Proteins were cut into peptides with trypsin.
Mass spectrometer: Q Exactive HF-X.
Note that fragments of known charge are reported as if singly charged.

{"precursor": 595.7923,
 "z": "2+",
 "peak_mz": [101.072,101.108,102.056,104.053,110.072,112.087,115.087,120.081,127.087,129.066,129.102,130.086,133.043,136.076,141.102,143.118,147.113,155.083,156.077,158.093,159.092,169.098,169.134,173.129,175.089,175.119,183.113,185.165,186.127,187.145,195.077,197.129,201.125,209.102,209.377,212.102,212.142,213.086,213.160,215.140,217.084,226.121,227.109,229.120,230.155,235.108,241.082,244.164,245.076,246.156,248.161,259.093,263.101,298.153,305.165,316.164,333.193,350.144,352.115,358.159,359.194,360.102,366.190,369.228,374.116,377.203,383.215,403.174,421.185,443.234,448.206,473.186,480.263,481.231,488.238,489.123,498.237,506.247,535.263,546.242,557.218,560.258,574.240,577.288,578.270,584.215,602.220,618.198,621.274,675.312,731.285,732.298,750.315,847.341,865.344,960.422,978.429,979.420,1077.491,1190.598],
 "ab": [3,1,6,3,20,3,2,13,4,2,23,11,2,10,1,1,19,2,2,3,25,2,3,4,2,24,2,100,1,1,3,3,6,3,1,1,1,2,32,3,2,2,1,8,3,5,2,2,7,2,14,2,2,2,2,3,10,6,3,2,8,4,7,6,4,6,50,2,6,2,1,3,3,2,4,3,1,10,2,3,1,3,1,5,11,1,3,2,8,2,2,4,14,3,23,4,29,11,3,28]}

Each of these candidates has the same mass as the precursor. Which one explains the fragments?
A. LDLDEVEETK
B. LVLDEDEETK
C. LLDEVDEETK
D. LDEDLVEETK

Answer: B, LVLDEDEETK.

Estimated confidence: 99%
Ions assigned: 101.108 = Imm-K | 102.056 = Imm-E | 129.102 = y1-H2O | 130.086 = y1-NH3 | 147.113 = y1 | 185.165 = a2 | 201.125 = LD-CO internal | 213.160 = b2 | 217.084 = DE-CO internal | 229.120 = LD internal | 241.082 = EE-H2O internal | 245.076 = DE internal | 248.161 = y2 | 259.093 = EE internal | 358.159 = LDE internal | 359.194 = y3-H2O | 360.102 = DED internal | 377.203 = y3 | 473.186 = LDED internal | 488.238 = y4-H2O | 506.247 = y4 | 621.274 = y5 | 750.315 = y6 | 847.341 = y7-H2O | 865.344 = y7 | 960.422 = y8-H2O | 978.429 = y8 | 1077.491 = y9